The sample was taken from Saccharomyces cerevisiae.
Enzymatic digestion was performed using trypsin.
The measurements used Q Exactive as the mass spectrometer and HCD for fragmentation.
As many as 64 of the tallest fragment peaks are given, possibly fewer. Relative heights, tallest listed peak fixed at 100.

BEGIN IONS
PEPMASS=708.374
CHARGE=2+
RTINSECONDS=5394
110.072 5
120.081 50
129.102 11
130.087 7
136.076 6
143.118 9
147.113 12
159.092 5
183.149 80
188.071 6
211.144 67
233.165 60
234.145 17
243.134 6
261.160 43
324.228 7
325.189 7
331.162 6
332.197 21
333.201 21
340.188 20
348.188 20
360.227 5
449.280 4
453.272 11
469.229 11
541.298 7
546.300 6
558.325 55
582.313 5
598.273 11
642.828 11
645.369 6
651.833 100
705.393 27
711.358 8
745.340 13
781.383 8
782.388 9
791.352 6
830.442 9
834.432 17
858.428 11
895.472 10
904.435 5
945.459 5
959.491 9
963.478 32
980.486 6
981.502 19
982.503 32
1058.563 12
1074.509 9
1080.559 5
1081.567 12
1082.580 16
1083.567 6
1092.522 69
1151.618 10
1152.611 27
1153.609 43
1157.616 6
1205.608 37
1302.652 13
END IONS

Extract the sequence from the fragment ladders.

The precursor at m/z 708.374, charge 2+, has a neutral mass of 1414.733 Da.

y series | from C-terminus | start H2O + H+ (19.018):
y1 147.113: +128.095 = K
y2 234.145: +87.032 = S
y3 348.188: +114.043 = N
y5 558.325: +210.137 = possibly L/I + P (order not shown)
y6 705.393: +147.068 = F
y7 834.432: +129.039 = E
y8 963.478: +129.046 = E
y9 1092.522: +129.044 = E
y10 1205.608: +113.086 = L/I
y11 1302.652: +97.044 = P
From the last y ion to the whole peptide (MH+): 113.09 = L/I

b series | from N-terminus | start H+ (1.007):
b2 211.144: +210.137 = possibly L/I + P (order not shown)
b3 324.228: +113.084 = L/I
b4 453.272: +129.044 = E
b5 582.313: +129.041 = E
b6 711.358: +129.045 = E
b7 858.428: +147.070 = F

That gives LPLEEEF{210.137}NSK; these steps do not settle the rest. Read L as L or I.

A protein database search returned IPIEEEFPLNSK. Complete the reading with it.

Gap 210.137 -> PL (210.137)
Calculated mass 1414.734 Da; observed 1414.733 Da.

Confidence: near certain
Peak labels: 147.11 = y1 +K, 234.15 = y2 +S, 348.19 = y3 +N, 558.33 = y5 +PL, 705.39 = y6 +F, 834.43 = y7 +E, 963.48 = y8 +E, 1092.52 = y9 +E, 1205.61 = y10 +I, 1302.65 = y11 +P, 651.83 = y11^2, 211.14 = b2 +IP, 324.23 = b3 +I, 453.27 = b4 +E, 582.31 = b5 +E, 711.36 = b6 +E, 858.43 = b7 +F, 129.10 = y1-18, 130.09 = y1-17, 331.16 = y3-17, 541.30 = y5-17, 1074.51 = y9-18, 642.83 = y11-18^2, 183.15 = a2, 243.13 = int(IE), 325.19 = int(PLN), 340.19 = int(PIE), 469.23 = int(PIEE), 598.27 = int(PIEEE), 745.34 = int(PIEEEF), 120.08 = immonium F